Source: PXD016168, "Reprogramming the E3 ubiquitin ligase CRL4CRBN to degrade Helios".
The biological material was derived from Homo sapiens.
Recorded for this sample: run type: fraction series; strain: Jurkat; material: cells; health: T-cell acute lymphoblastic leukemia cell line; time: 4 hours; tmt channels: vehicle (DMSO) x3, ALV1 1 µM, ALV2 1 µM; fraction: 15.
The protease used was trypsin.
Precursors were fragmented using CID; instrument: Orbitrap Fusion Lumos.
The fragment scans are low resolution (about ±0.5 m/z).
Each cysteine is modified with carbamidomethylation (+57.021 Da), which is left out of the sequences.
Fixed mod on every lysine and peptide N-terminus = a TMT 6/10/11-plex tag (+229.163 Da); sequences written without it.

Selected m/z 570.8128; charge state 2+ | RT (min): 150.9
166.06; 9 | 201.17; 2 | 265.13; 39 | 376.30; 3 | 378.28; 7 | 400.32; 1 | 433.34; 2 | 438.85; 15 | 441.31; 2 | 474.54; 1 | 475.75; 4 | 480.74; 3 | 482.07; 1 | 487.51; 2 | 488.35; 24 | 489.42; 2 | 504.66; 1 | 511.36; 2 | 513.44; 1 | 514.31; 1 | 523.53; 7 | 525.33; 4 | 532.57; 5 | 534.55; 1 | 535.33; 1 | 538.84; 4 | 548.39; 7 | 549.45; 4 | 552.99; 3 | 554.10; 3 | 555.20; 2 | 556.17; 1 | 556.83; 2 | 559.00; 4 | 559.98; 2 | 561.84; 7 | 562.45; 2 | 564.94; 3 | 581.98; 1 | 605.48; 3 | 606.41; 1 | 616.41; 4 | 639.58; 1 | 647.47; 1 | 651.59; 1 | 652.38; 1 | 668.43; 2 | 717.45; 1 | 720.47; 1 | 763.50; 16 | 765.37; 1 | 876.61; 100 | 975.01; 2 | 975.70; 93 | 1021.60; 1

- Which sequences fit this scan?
  #1 GISEFIVM(+15.99) (secure, 99%)

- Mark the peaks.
  166.06 (y1 +M(+15.99)), 265.13 (y2 +V), 378.28 (y3 +I), 525.33 (y4 +F), 616.41 (b4), 763.50 (b5 +F), 876.61 (b6 +I), 975.70 (b7 +V), 561.84 (precursor-H2O++)

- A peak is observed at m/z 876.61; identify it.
  Ion b6 is the peak at m/z 876.61: the first 6 residues (GISEFI), charge 1+.

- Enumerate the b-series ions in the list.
  b4, b5, b6 and b7.